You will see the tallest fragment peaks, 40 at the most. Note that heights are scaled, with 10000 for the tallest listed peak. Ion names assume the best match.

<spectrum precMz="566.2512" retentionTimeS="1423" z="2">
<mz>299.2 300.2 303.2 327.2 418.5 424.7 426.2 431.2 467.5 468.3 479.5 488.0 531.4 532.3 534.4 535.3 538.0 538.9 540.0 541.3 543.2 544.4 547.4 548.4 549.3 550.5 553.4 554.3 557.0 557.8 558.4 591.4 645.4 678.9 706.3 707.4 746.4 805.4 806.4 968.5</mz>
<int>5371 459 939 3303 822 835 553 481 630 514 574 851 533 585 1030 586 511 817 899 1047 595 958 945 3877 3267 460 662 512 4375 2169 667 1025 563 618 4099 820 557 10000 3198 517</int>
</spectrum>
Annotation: 591.4 -> y5 | 706.3 -> y6 +D | 805.4 -> y7 +V | 327.2 -> b2 +YY | 426.2 -> b3 +V | 541.3 -> b4 +D | 299.2 -> a2 | 557.0 -> p-18^2 | 707.4 -> y6+i | 806.4 -> y7+i
Putative peptide: YYVDNNTDK
How sure: 0.99
Runners-up: -
Formula: C49H70N12O19 | Calculated mass: 1130.4880 Da | Precursor error: -0.2 ppm | Share of listed intensity explained: 55% | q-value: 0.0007 | Precursor neutral mass: 1130.488 Da | Residues the ladder does not order: N5-K9

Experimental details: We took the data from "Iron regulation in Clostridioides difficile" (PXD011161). In terms of species, the sample is from Clostridioides difficile 050-P50-2011. Sample conditions: material: cells (cytoplasmic proteome); genotype: wild type; treatment: low iron; dose: 0.2 µM iron; time: exponential growth phase; medium: Clostridium difficile minimal medium (CDMM). For digestion, trypsin was used. Fragmentation by CID; spectra measured on LTQ Orbitrap Elite. The fragment scans are low resolution (about ±0.5 m/z).